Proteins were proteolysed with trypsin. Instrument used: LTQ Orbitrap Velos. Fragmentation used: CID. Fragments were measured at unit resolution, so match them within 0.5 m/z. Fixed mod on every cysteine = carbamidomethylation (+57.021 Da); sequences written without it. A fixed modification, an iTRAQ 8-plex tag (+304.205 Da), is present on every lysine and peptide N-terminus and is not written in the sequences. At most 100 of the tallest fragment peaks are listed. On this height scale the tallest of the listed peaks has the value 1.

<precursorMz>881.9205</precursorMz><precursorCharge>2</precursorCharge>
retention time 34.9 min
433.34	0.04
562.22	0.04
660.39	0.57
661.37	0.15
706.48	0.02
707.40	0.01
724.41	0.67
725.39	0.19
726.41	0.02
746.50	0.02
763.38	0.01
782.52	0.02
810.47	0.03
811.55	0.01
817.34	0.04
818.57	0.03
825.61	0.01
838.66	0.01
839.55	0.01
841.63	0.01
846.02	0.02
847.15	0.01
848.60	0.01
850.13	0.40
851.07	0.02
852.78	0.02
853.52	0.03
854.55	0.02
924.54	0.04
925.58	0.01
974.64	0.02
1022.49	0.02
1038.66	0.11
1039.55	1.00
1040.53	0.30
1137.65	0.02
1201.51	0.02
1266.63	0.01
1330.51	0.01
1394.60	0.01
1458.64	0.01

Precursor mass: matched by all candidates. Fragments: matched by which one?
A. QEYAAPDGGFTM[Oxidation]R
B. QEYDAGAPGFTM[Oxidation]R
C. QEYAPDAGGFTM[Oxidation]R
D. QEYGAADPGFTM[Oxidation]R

Choice D (QEYGAADPGFTM[Oxidation]R).

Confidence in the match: secure, 99%
Peak identities: {"y_6": 724.41, "y_10": 1038.66, "y_11 +Y": 1201.51, "b_1 +Q": 433.34, "b_2 +E": 562.22, "b_3 +Y": 725.39, "b_5 +GA": 853.52, "b_6 +A": 924.54, "b_7 +D": 1039.55, "b_3 13C": 726.41, "b_6 13C": 925.58, "b_7 13C": 1040.53}